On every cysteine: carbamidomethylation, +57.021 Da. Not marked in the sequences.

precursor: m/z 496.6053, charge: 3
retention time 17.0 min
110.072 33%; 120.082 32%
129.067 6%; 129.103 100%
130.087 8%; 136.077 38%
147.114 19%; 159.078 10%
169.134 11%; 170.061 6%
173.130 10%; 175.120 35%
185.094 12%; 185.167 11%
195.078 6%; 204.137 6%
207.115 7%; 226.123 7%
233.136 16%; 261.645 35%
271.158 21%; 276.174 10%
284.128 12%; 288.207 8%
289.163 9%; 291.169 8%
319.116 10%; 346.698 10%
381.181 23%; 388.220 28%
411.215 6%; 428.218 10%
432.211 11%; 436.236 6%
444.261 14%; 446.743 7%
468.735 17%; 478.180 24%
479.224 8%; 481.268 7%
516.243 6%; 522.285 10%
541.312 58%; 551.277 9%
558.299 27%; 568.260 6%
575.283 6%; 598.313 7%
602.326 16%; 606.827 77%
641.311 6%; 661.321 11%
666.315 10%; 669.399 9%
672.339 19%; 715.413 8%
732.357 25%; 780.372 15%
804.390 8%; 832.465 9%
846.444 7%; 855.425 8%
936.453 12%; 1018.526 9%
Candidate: FKPPADYKPPATR
ID confidence: 99%
Modifications: none
Formula: C70H106N18O18
Share of listed intensity explained: 36%
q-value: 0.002
Source protein: Splicing factor 1 (SF1, Q15637)
Measured neutral mass: 1486.794 Da
Specificity: one end was not made by the enzyme
Order not fixed by the main ion series: F1-K2, K8-P9, P10-A11
Interpreted peaks: [(606.827, "b(11)++"), (541.312, "b(5)"), (136.077, "immonium Y"), (175.120, "y(1)"), (120.082, "immonium F"), (558.299, "y(10)++"), (271.158, "b(5)++"), (672.339, "int(PPADYK)"), (444.261, "y(4)"), (276.174, "b(2)"), (832.465, "y(7)"), (669.399, "y(6)"), (1018.526, "y(9)"), (598.313, "b(11)-NH3++"), (575.283, "int(PADYK)")]

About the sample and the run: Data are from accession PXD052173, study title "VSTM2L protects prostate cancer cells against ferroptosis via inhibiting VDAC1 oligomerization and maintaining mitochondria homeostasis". Species sampled: Homo sapiens. The study asks how VSTM2L regulates ferroptosis in prostate cancer cells through VDAC1. Flag-tagged VDAC1 or VSTM2L was immunoprecipitated from overexpressing LNCaP cells and co-precipitated proteins were identified by mass spectrometry. Sample conditions: strain: LNCaP; material: cells; health: prostate cancer; genotype: overexpression of 3xFlag-VSTM2L; treatment: anti-Flag pull-down of VSTM2L; extract: anti-Flag immunoprecipitate, gel bands. Digestion was done with trypsin. Instrument: Q Exactive HF, HCD.